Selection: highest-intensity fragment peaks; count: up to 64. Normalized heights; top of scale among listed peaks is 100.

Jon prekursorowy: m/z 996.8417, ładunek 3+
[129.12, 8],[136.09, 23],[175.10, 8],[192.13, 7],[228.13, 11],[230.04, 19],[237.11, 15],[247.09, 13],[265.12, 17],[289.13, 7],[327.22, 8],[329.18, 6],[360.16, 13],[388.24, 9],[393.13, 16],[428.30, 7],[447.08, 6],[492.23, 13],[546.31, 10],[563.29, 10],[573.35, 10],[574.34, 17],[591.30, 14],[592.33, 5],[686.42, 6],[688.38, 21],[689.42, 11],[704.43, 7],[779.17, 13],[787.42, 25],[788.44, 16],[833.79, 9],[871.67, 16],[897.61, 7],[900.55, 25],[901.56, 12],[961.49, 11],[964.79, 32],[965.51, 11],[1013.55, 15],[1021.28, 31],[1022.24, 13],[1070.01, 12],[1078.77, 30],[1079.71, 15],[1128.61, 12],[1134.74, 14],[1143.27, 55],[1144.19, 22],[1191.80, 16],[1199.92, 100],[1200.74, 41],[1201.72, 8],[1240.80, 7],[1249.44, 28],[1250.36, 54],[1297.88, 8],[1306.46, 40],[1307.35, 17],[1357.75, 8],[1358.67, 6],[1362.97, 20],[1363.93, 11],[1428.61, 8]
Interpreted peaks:
y1 +R 175.10
y2 +N 289.13
y3 +V 388.24
y4 +W 574.34
y5 +N 688.38
y6 +V 787.42
y7 +I 900.55
y8 +I 1013.55
y9 +D 1128.61
y11 +ND 1357.75
y12 +A 1428.61
y13^2 +K 779.17
y15^2 +GQ 871.67
y17^2 +GE 964.79
y18^2 +L 1021.28
y19^2 +D 1078.77
y20^2 +E 1143.27
y21^2 +L 1199.92
y22^2 +V 1249.44
y23^2 +N 1306.46
y24^2 +L 1362.97
b2 +YT 265.12
b4 +LN 492.23
b5 +V 591.30
b6 +L 704.43
b2-H2O 247.09
b3-H2O 360.16
b5-H2O 573.35
b6-H2O 686.42
a2 237.11
a5 563.29
immonium Y 136.09
b5 isotope 592.33
y5 isotope 689.42
y6 isotope 788.44
y7 isotope 901.56
y11 isotope 1358.67
Candidate: YTLNVLEDLGEGQKANDDIIVNWVNR
Estimated probability: 0.99
Mods: none
Monoisotopic mass: 2987.4989 Da
Matched intensity: 65%
Backbone bonds with an ion: 21 of 25
Protein: Plastin-3 (Pls3, Q99K51)
Residues: 505-530
Taxon: Mus musculus
Precursor neutral mass: 2987.503 Da

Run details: Material from Mus musculus was analysed. Recorded for this sample: strain: TX1072 female embryonic stem cell line or derived clone; material: embryonic stem cell nuclear extract; extract: anti-FLAG immunoprecipitation, on-bead digest. Peptides were generated by digestion with trypsin. How were the spectra acquired? On Orbitrap Fusion, using HCD. Fragment masses are of low resolution, good to about 0.5 m/z.